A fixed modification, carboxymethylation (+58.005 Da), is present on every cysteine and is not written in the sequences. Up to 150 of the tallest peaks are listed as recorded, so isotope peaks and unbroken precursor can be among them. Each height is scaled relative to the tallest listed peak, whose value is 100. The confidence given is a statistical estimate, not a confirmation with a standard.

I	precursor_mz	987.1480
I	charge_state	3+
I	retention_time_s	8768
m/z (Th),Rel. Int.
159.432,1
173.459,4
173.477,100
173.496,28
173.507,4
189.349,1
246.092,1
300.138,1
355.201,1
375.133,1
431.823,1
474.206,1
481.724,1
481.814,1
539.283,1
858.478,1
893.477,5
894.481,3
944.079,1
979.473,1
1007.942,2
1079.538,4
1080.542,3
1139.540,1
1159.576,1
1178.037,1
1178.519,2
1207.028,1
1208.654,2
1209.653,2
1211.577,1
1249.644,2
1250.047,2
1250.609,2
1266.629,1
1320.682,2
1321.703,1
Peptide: ENMVYQFQVAAMNIAGLGEPSAVSASFK
Chance of being right: 60%
Precursor neutral mass: 2958.422 Da
Peak labels: 355.201: y7++ | 375.133: b3 | 474.206: b4 | 539.283: y5 | 893.477: y9 | 894.481: y9 isotope | 1079.538: y11 | 1080.542: y11 isotope | 1249.644: y13 | 1320.682: y14

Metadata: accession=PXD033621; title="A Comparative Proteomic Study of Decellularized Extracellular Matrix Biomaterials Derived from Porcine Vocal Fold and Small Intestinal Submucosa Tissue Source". The sample material stems from Sus scrofa. The sample: material: vocal fold; treatment: native (not decellularized). The peptides result from digestion with trypsin. Which instrument? Orbitrap Fusion.